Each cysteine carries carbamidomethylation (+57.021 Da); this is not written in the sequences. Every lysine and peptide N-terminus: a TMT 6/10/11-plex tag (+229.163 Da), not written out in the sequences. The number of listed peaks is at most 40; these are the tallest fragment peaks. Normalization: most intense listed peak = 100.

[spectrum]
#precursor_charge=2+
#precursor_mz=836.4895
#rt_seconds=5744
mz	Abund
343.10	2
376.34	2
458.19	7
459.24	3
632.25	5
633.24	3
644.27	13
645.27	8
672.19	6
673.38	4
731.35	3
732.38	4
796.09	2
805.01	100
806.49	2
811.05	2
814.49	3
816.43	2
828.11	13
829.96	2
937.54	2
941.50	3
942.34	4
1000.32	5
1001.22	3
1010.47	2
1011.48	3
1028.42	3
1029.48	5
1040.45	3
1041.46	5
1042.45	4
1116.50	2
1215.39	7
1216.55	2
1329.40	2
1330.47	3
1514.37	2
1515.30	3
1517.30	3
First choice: LDSSPVLSPGNK (prob. 99%)
PTMs: only the fixed ones | Chemical formula: C68[13C]8H128N16[15N]2O23 | Theoretical neutral mass: 1670.9609 Da | Precursor mass error: +2.1 ppm | Bonds covered: 6 of 11 | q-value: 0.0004 | Source protein: Misshapen-like kinase 1 (Mink1, Q9JM52) | Position in protein: 743-754 | Species: Mus musculus
Matched peaks: 343.10 -> b1; 376.34 -> y1; 458.19 -> b2; 632.25 -> b4; 644.27 -> y4; 731.35 -> y5; 828.11 -> prec-NH3^2; 941.50 -> b7; 1010.47 -> b8-H2O; 1011.48 -> b8-NH3; 1028.42 -> b8; 1040.45 -> y8

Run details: Organisms in this study: Homo sapiens and Mus musculus. The sample: material: hippocampus; tmt channels: Ubqln2 knockout and wild type littermates mixed; method: TMT10-plex SPS-MS3, Orbitrap Fusion; fraction: 10. Enzyme: trypsin. The method of fragmentation was CID. Fragment m/z values are accurate only to about 0.5.